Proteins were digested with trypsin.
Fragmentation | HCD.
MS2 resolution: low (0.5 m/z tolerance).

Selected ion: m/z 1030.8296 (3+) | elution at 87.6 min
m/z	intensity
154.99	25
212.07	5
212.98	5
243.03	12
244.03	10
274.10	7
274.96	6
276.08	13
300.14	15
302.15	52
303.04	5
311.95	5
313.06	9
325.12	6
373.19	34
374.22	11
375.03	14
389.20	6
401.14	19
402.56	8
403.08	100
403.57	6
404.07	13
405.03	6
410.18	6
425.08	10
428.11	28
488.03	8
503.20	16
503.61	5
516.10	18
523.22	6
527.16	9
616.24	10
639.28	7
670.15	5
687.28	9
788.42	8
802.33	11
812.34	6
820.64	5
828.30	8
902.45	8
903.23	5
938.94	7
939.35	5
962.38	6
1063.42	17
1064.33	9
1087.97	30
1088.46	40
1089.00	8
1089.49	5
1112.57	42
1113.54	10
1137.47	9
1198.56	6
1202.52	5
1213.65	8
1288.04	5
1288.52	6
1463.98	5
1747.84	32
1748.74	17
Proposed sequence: C(+39.99)VC(+57.02)LPGFVPSDKPNYC(+57.02)TPLNTALNLEK
Confidence: 0.75
Measured neutral mass: 3089.467 Da
Fragment assignments:
243.03: b2
276.08: y2
375.03: a3
389.20: y3
403.08: b3
503.20: y4
516.10: b4
616.24: y5
670.15: b6
687.28: y6 or y12^2
788.42: y7
902.45: y8
938.94: y16^2
939.35: b16^2
1088.46: y19^2
1112.57: y10
1113.54: y10+i
1137.47: y20^2
1213.65: y11
1288.04: y23^2
1747.84: y15
1748.74: y15+i